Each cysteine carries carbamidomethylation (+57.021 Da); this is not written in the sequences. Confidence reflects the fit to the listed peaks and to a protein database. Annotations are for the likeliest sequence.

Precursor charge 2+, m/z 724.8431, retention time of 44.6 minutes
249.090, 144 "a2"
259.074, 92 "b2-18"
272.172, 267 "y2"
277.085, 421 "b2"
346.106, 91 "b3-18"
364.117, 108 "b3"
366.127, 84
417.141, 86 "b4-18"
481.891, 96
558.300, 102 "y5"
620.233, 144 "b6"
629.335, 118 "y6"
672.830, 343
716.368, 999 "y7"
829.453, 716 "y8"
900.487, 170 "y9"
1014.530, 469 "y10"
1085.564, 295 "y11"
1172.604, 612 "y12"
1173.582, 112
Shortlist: {"M(ox)ESANAISASAQPR": "99%"}
Theoretical neutral mass: 1447.6725 Da | Source protein: Probable MFS dicarboxylate transporter (PA5530, Q9HT43) | Location: 1-14 | Measured neutral mass: 1447.672 Da | Residues whose order the peaks leave open: M1-E2, S10-Q12, P13-R14

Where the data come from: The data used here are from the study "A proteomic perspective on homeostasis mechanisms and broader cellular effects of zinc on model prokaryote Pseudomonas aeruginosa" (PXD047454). The biological material was derived from Pseudomonas aeruginosa PAO1. The sample: material: cells; medium: M9 minimal medium; time: 16 h (mid-log phase). Enzyme used for proteolysis: trypsin. Instrument = Q Exactive.